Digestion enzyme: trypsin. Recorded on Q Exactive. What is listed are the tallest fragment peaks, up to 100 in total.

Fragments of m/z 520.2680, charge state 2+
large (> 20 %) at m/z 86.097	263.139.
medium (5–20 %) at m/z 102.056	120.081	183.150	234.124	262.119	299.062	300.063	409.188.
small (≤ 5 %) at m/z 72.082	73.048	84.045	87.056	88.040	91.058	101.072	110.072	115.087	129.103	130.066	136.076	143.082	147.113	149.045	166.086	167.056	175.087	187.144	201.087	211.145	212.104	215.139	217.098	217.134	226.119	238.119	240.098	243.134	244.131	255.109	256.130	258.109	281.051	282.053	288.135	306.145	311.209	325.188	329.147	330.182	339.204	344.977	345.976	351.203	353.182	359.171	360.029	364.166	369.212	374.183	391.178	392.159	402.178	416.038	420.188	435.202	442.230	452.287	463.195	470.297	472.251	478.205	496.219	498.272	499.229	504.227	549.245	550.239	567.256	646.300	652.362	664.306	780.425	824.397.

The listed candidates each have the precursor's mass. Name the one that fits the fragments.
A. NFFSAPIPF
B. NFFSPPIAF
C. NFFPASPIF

A - NFFSAPIPF. Compare the matched b and y ions: 7 for A, 4 for B and 4 for C.

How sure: confident
Ion assignments:
263.139,y2
86.097,L/I immonium
234.124,a2
120.081,F immonium
262.119,b2
409.188,b3
183.150,int(PI-28)
549.245,b5-18
478.205,b4-18
288.135,int(FSA-18)
211.145,int(PI)
256.130,int(SAP)
567.256,b5
550.239,b5-18 isotope
664.306,b6
392.159,b3-17
166.086,y1
496.219,b4
87.056,a1
646.300,b6-18
391.178,b3-18
306.145,int(FSA)
238.119,int(SAP-18)
369.212,int(SAPI)